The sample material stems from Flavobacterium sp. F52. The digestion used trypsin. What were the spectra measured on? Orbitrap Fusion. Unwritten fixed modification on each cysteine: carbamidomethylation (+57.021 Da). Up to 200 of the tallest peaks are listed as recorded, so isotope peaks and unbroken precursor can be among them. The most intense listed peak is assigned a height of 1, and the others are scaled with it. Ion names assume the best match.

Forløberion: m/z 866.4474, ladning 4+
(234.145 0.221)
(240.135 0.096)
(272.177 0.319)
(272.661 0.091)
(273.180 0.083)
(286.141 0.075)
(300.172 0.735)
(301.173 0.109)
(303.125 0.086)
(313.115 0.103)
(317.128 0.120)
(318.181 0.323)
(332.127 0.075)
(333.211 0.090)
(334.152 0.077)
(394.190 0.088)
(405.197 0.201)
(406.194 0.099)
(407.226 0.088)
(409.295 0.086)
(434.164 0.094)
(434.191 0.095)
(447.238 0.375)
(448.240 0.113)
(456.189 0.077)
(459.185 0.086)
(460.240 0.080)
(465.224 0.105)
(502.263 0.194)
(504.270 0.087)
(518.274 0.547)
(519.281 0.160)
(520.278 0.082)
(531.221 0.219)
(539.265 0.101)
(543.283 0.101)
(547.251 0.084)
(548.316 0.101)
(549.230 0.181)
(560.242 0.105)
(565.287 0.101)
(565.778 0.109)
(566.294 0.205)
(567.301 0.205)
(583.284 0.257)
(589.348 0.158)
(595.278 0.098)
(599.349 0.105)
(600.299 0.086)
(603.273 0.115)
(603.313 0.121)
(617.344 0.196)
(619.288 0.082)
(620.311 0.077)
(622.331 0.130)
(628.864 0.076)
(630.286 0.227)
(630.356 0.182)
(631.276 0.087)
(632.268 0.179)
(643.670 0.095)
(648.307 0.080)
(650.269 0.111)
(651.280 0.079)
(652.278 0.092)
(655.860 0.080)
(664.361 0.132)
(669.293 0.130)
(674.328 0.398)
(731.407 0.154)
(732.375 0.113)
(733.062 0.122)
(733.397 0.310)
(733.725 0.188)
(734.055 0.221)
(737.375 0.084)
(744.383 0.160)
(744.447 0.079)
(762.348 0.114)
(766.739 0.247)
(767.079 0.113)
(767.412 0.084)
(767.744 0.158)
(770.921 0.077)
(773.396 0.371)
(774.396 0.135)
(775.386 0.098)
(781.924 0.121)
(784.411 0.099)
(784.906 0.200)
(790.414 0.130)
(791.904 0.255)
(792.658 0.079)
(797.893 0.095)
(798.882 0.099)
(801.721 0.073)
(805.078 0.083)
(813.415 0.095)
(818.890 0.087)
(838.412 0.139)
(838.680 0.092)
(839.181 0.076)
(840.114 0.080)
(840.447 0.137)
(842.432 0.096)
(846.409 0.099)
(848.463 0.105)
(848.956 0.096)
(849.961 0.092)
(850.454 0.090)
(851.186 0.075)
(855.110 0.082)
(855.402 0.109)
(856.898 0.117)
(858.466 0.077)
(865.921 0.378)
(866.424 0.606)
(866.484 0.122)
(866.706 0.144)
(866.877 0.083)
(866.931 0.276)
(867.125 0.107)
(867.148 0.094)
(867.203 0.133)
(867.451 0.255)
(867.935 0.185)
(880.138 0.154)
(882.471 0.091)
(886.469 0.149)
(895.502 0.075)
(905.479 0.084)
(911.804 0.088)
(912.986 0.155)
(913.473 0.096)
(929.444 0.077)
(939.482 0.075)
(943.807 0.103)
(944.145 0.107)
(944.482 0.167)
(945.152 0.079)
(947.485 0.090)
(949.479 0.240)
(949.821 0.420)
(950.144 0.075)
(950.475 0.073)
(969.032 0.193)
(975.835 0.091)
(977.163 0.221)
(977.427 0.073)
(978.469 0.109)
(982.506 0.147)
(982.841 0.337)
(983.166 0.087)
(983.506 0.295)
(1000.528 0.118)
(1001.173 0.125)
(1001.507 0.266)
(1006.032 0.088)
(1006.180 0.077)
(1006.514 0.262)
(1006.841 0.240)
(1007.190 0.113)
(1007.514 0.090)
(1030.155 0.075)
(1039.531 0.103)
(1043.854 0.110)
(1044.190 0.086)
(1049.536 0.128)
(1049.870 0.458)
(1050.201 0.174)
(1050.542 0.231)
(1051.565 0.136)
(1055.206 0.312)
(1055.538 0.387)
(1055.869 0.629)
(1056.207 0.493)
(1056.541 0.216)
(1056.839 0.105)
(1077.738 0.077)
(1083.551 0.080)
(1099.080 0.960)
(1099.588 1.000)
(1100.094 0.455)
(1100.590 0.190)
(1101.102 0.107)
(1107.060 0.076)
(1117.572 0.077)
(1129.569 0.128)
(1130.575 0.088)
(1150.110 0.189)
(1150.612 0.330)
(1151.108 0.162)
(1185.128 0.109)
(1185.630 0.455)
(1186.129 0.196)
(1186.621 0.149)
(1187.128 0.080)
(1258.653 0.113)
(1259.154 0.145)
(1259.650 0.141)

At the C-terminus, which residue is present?
K (lysine).

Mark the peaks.
a2 at 272.177 | a2 M+1 at 273.180 | int. AVD at 286.141 | b2 at 300.172 | b2 M+1 at 301.173 | int. FAV at 318.181 | b3 at 447.238 | b3 M+1 at 448.240 | int. PYLQ at 502.263 | b4 at 518.274 | b4 M+1 at 519.281 | y5 at 543.283 | y11++ at 565.287 | a5 at 589.348 | b5 at 617.344 | int. PYLQK at 630.356 | y6 at 674.328 | b6 at 732.375 | y20+++ at 733.062 | y20+++ M+1 at 733.397 | y21+++ at 766.739 | y21+++ M+1 at 767.079 | y21+++ M+2 at 767.412 | y21+++ M+3 at 767.744 | y7 at 773.396 | y7 M+1 at 774.396 | y15++ at 784.411 | y22+++ at 790.414 | b7 at 846.409 | y16++ at 848.463 | y8 at 886.469 | b8-H2O at 929.444 | b16-H2O++ at 939.482 | y26+++ at 949.479 | y26+++ M+1 at 949.821 | y18++ at 969.032 | y27+++ at 982.506 | y27+++ M+1 at 982.841 | y9-H2O at 983.506 | y9 at 1001.507 | y28+++ at 1006.180 | y28+++ M+1 at 1006.514 | y28+++ M+2 at 1006.841 | y29+++ at 1055.206 | y29+++ M+1 at 1055.538 | y29+++ M+2 at 1055.869 | y29+++ M+3 at 1056.207 | y20++ at 1099.080 | y20++ M+1 at 1099.588 | y20++ M+2 at 1100.094 | y20++ M+3 at 1100.590 | y11 at 1129.569 | y11 M+1 at 1130.575 | y22++ at 1185.128 | y23++ at 1258.653 | y23++ M+1 at 1259.154 | y23++ M+2 at 1259.650

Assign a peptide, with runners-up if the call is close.
IWFAVDNTFATPYLQKPLDLGADIVMHSATK (confidence 99%)